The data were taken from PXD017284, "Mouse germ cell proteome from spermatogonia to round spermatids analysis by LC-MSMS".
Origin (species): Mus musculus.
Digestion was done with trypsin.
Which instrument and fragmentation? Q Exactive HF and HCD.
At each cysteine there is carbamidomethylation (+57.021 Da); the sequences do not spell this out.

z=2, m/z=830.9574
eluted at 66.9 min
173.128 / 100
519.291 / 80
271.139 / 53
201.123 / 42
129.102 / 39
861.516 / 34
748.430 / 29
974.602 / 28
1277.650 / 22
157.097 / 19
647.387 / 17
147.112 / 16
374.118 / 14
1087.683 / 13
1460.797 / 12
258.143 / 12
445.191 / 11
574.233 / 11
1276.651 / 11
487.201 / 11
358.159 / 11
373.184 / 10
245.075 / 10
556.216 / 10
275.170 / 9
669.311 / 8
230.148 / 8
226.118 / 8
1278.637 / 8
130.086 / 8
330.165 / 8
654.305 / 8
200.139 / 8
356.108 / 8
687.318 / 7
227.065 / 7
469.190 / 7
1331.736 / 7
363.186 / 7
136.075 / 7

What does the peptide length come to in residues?
The peptide is 14 residues long.

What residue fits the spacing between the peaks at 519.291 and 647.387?
gap=128.096; residue=lysine (K); residue mass=128.095

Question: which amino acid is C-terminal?
Lysine, symbol K.

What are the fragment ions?
y1 147.11 | y2 275.17 | y4 519.29 | y5 647.39 | y6 748.43 | y7 861.52 | y8 974.60 | y9 1087.68 | y12 1460.80 | b2 201.12 | b3 330.17 | b4 445.19 | b5 574.23 | b6 687.32 | y1-H2O 129.10 | y1-NH3 130.09 | y2-NH3 258.14 | b6-H2O 669.31 | a2 173.13 | int. ED-H2O 227.07 | int. TK 230.15 | int. ED 245.08 | int. EDE-H2O 356.11 | int. DEL 358.16 | int. PFQ 373.18 | int. EDE 374.12 | int. EDEL 487.20

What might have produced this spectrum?
TVEDELLLTKPFQK (high)